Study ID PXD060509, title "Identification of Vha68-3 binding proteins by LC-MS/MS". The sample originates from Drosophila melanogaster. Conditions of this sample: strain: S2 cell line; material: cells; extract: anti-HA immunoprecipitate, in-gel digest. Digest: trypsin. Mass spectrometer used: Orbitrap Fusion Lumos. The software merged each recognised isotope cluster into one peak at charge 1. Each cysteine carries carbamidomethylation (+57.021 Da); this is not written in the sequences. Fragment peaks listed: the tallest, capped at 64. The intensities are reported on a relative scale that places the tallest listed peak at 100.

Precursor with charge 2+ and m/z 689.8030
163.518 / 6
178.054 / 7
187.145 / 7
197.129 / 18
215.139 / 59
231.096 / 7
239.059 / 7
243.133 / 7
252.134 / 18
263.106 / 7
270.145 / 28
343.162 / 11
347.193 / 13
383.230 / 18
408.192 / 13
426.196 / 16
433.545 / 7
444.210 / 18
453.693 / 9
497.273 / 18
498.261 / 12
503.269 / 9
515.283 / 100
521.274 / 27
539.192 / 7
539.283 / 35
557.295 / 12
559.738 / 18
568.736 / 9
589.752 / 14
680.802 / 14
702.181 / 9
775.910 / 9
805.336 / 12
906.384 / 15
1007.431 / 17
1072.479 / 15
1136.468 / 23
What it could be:
1. EIETTMEM(+15.99)HNK, weak, 55%
2. EIETTM(+15.99)EMHNK, weak, 45%
Localization is not certain.
Measured neutral mass: 1377.591 Da
Interpreted peaks (top candidate):
215.139 → a2
1136.468 → y9
559.738 → b9++
1007.431 → y8
1072.479 → y9-CH4SO
906.384 → y7
680.802 → prec-H2O++
805.336 → y6
453.693 → y7++
568.736 → y9++
243.133 → b2